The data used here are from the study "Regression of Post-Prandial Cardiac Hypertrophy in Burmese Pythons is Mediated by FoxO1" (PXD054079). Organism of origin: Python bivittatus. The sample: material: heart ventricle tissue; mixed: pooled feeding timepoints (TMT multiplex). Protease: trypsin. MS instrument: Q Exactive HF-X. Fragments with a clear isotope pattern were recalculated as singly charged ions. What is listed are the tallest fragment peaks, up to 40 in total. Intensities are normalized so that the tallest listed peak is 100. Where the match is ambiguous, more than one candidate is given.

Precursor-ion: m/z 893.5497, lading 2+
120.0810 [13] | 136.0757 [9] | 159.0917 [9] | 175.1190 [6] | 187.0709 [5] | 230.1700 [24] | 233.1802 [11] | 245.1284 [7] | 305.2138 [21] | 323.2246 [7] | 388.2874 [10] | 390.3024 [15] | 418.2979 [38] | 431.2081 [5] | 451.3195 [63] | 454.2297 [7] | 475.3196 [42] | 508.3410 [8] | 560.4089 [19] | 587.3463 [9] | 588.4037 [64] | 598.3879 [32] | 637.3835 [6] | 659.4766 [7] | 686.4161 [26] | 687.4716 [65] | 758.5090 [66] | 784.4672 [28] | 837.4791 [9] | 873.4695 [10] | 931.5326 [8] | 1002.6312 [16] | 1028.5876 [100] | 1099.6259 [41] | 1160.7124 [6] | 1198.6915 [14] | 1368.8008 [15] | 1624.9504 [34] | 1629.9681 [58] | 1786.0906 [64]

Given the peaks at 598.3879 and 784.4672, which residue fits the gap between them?
The gap equals 186.0793 and corresponds to tryptophan (W), which has a residue mass of 186.0793.

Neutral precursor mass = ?
First m/z − 1.00728, then × 2: 1785.085 Da.

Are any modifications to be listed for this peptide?
Yes. Mods: a TMTpro tag on the N-terminus and a TMTpro tag on K10.

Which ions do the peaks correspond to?
- imm(F), 120.0810
- imm(W), 159.0917
- internal PF, 245.1284
- whole tag, 305.2138
- a1, 390.3024
- b1, 418.2979
- internal PFW, 431.2081
- y1, 451.3195
- b2, 475.3196
- a3, 560.4089
- b3, 588.4037
- y2, 598.3879
- a4, 659.4766
- b4, 687.4716
- b5, 758.5090
- y3, 784.4672
- y4, 931.5326
- b7, 1002.6312
- y5, 1028.5876
- y6, 1099.6259
- y7, 1198.6915
- y9, 1368.8008
- p, 1786.0906

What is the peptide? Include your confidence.
[+304.2071]-LGIVAPFWFK[+304.2071] (confidence 99%)

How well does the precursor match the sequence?
A theoretical m/z of 893.5492 puts the error at +0.6 ppm.

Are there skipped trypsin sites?
No.

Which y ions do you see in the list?
y1, y2, y3, y4, y5, y6, y7 and y9.

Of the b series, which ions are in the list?
b1, b2, b3, b4, b5 and b7.